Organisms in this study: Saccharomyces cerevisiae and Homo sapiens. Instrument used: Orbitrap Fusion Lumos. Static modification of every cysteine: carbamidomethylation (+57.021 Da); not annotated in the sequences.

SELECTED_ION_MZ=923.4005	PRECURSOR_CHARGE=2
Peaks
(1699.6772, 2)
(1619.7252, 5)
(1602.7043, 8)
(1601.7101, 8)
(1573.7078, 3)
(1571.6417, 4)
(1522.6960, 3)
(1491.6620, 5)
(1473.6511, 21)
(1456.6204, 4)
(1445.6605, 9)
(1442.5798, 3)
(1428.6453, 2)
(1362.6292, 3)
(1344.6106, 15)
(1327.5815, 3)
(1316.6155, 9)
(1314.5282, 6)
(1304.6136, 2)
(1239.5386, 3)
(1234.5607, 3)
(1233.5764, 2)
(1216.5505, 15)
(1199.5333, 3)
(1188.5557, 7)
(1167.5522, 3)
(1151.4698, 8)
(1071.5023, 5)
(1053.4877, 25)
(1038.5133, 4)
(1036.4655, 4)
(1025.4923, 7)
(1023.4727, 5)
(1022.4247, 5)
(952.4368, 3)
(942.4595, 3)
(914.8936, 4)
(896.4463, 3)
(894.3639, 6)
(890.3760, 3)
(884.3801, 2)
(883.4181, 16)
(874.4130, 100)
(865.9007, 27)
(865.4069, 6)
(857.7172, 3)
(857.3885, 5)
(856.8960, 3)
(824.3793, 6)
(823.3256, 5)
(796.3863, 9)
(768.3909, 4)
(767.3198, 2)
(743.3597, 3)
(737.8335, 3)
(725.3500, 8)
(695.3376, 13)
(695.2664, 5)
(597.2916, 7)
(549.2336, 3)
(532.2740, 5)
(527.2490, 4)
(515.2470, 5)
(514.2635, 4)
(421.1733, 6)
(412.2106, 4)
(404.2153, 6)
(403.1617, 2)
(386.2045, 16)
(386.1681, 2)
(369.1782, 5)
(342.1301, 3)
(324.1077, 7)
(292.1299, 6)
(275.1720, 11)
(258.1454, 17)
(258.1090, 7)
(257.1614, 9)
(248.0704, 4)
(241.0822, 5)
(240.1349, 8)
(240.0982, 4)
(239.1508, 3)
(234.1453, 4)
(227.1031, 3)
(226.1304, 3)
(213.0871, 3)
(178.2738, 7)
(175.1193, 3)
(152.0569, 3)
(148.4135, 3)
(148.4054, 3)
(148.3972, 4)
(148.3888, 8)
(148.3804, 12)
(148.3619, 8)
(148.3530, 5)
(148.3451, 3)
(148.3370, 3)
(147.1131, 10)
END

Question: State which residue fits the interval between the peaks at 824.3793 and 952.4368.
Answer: Here the gap is 128.0575, a match for glutamine (Q) with its residue mass of 128.0586.

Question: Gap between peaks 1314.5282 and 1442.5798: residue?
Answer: With a residue mass of 128.0586, glutamine (Q) matches the gap of 128.0516.

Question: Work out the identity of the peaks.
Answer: 147.11 = y(1) | 226.13 = b(2)-H3PO4 | 240.10 = internal QE-H2O | 257.16 = y(2)-H2O | 258.11 = internal QE | 258.15 = y(2)-NH3 | 275.17 = y(2) | 292.13 = internal YQ | 324.11 = b(2) | 386.17 = internal QEQ | 386.20 = y(3)-H2O | 403.16 = internal QEY-H2O | 404.22 = y(3) | 412.21 = b(3)-H3PO4 | 421.17 = internal QEY | 514.26 = y(4)-H2O | 515.25 = y(4)-NH3 | 527.25 = b(9)-H3PO4++ | 532.27 = y(4) | 549.23 = internal QEYQ | 597.29 = b(5)-H3PO4 | 695.27 = b(5) | 695.34 = y(5) | 725.35 = b(6)-H3PO4 | 796.39 = b(7)-H3PO4 | 823.33 = b(6) | 824.38 = y(6) | 874.41 = precursor-H3PO4++ | 894.36 = b(7) | 914.89 = precursor-NH3++ | 952.44 = y(7) | 1022.42 = b(8) | 1023.47 = y(8) | 1053.49 = b(9)-H3PO4 | 1151.47 = b(9) | 1216.55 = b(10)-H3PO4 | 1314.53 = b(10) | 1344.61 = b(11)-H3PO4 | 1442.58 = b(11) | 1473.65 = b(12)-H3PO4 | 1522.70 = y(12) | 1571.64 = b(12) | 1601.71 = b(13)-H3PO4 | 1602.70 = b(13)-H3PO4 iso1 | 1699.68 = b(13)

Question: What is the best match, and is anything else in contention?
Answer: RS[+79.9663]WGQQAQEYQEQK
Match confidence: 0.99

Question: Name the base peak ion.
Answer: The peak at m/z 874.4130 is precursor-H3PO4++: the whole peptide after loss of phosphoric acid.

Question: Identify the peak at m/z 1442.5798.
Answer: m/z: 1442.5798 | Ion: b(11) | Description: the first 11 residues (RSWGQQAQEYQ), charge 1+

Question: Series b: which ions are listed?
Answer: b2, b5, b6, b7, b8, b9, b10, b11, b12 and b13.